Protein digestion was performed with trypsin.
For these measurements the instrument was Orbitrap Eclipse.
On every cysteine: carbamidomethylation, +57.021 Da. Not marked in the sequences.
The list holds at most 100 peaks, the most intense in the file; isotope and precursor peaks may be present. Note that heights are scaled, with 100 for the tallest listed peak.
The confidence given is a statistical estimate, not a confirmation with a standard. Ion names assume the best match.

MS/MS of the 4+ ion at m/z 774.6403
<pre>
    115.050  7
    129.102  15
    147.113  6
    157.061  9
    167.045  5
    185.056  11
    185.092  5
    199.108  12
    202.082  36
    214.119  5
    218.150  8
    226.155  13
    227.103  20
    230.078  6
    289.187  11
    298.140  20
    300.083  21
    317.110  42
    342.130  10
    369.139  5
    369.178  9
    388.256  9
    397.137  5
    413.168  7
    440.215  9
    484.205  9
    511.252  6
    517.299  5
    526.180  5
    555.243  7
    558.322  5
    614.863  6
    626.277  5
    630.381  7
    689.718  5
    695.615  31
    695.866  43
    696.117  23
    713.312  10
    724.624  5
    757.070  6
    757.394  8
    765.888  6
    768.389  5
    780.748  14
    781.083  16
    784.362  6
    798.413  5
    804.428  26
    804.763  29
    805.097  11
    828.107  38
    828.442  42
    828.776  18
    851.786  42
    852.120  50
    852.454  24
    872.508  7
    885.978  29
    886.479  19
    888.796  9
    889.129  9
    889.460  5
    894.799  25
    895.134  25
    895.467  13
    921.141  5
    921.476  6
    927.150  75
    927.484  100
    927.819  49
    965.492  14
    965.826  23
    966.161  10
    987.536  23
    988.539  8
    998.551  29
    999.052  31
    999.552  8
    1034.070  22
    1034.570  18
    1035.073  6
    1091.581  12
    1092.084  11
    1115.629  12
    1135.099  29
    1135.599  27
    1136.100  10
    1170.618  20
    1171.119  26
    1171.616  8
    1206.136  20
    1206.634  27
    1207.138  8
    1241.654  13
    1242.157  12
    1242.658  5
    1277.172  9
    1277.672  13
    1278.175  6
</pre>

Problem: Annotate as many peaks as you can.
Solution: 147.113 = y1; 218.150 = y2; 289.187 = y3; 388.256 = y4; 517.299 = y5; 630.381 = y6; 872.508 = y8; 987.536 = y9; 1115.629 = y10; 558.322 = y10++; 614.863 = y11++; 885.978 = y16++; 998.551 = y18++; 1034.070 = y19++; 689.718 = y19+++; 1091.581 = y20++; 1135.099 = y21++; 757.070 = y21+++; 1170.618 = y22++; 780.748 = y22+++; 1206.136 = y23++; 804.428 = y23+++; 1241.654 = y24++; 828.107 = y24+++; 1277.172 = y25++; 851.786 = y25+++; 894.799 = y26+++; 927.150 = y27+++; 695.615 = y27++++; 965.492 = y28+++; 202.082 = b2; 317.110 = b3; 129.102 = y1-H2O; 185.056 = b2-NH3; 300.083 = b3-NH3; 397.137 = b4-NH3; 526.180 = b5-NH3; 199.108 = PT internal; 214.119 = AAA internal; 226.155 = PK internal; 227.103 = PE internal; 230.078 = ND internal; 298.140 = PEA internal; 342.130 = DPE internal; 369.178 = PEAA internal; 413.168 = DPEA internal; 440.215 = PEAAA internal; 511.252 = PEAAAA internal; 695.866 = y27++++ isotope; 696.117 = y27++++ 2nd isotope; 781.083 = y22+++ isotope; 804.763 = y23+++ isotope; 805.097 = y23+++ 2nd isotope; 828.442 = y24+++ isotope; 828.776 = y24+++ 2nd isotope; 852.120 = y25+++ isotope; 852.454 = y25+++ 2nd isotope; 886.479 = y16++ isotope; 895.134 = y26+++ isotope; 895.467 = y26+++ 2nd isotope; 927.484 = y27+++ isotope; 927.819 = y27+++ 2nd isotope; 965.826 = y28+++ isotope; 966.161 = y28+++ 2nd isotope; 988.539 = y9 isotope; 999.052 = y18++ isotope; 999.552 = y18++ 2nd isotope; 1034.570 = y19++ isotope; 1035.073 = y19++ 2nd isotope; 1092.084 = y20++ isotope; 1135.599 = y21++ isotope; 1136.100 = y21++ 2nd isotope; 1171.119 = y22++ isotope; 1171.616 = y22++ 2nd isotope; 1206.634 = y23++ isotope; 1207.138 = y23++ 2nd isotope; 1242.157 = y24++ isotope; 1242.658 = y24++ 2nd isotope; 1277.672 = y25++ isotope; 1278.175 = y25++ 2nd isotope

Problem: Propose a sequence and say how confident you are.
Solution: SNDPEAAAASDAPKPTSQELKDEIIEVAAK
Confidence: 0.99